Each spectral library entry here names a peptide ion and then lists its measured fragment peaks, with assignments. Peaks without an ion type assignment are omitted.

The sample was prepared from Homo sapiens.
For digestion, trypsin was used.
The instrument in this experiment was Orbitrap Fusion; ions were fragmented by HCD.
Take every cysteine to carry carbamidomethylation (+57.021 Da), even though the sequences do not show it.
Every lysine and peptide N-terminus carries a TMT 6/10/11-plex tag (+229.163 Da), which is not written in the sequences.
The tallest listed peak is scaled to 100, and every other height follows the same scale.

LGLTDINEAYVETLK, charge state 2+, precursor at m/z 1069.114
230.170[100] [whole tag]
315.259[15] [a1]
343.254[36] [b1]
376.276[64] [y1]
400.275[22] [b2]
485.364[16] [a3]
489.360[23] [y2]
513.360[30] [b3]
590.408[46] [y3]
614.407[19] [b4]
719.450[36] [y4]
729.436[92] [b5]
818.521[27] [y5]
842.522[26] [b6]
956.564[24] [b7]
981.582[29] [y6]
1052.620[27] [y7]
1060.109[33] [parent-H2O 2+]
1060.605[54] [parent-NH3 2+]
1085.604[35] [b8]
1156.640[42] [b9]
1295.702[37] [y9]
1319.701[32] [b10]
1408.789[34] [y10]
1418.772[20] [b11]
1547.811[17] [b12]
1548.820[18] [b12 iso1]
1624.868[21] [y12]
1794.974[18] [y14]
P(correct): 0.99

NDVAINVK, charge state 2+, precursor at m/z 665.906
230.170[100] [whole tag]
344.213[20] [b1]
376.275[72] [y1]
459.240[93] [b2]
475.344[27] [y2]
558.308[35] [b3]
589.389[41] [y3]
629.346[52] [b4]
656.907[13] [parent-H2O 2+]
657.397[40] [parent-NH3 2+]
657.898[42] [parent-NH3 2+ iso1]
702.472[27] [y4]
714.436[9] [a5]
742.431[43] [b5]
773.510[50] [y5]
856.473[39] [b6]
872.576[53] [y6]
955.541[26] [b7]
987.602[18] [y7]
P(correct): 0.99

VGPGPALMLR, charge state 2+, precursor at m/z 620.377
175.119[48] [y1]
230.170[77] [whole tag]
271.177[12] [y2-NH3]
301.244[37] [a1]
329.238[40] [b1]
386.260[22] [b2]
540.335[13] [b4]
708.426[36] [b6]
821.510[33] [b7]
854.494[31] [y8]
911.515[100] [y9]
952.552[31] [b8]
1065.631[17] [b9]
P(correct): 0.99

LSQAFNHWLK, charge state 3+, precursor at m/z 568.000
110.071[54] [imm. H]
120.081[16] [imm. F]
159.092[19] [imm. W]
230.170[18] [whole tag]
376.275[49] [y1]
406.752[14] [y4 2+]
489.360[100] [y2]
505.768[5] [b7-NH3 2+]
514.280[23] [b7 2+]
558.345[16] [b3]
561.994[7] [parent-H2O 3+]
562.325[44] [parent-NH3 3+]
598.807[5] [b8-NH3 2+]
607.320[8] [b8 2+]
629.382[37] [b4]
675.440[79] [y3]
748.458[5] [a5]
776.451[29] [b5]
812.498[10] [y4]
862.498[7] [a6]
890.495[77] [b6]
926.539[5] [y5]
1010.526[10] [b7-NH3]
1027.552[10] [b7]
P(correct): 0.99

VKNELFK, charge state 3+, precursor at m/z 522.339
230.170[98] [whole tag]
301.243[20] [a1]
329.238[22] [b1]
343.751[17] [b2 2+]
376.275[39] [y1]
400.773[17] [b3 2+]
465.294[100] [b4 2+]
516.336[26] [parent-H2O 3+]
516.666[65] [parent-NH3 3+]
595.371[31] [b6 2+]
618.889[73] [y6 2+]
636.430[53] [y3]
765.474[19] [y4]
879.512[28] [y5]
P(correct): 0.99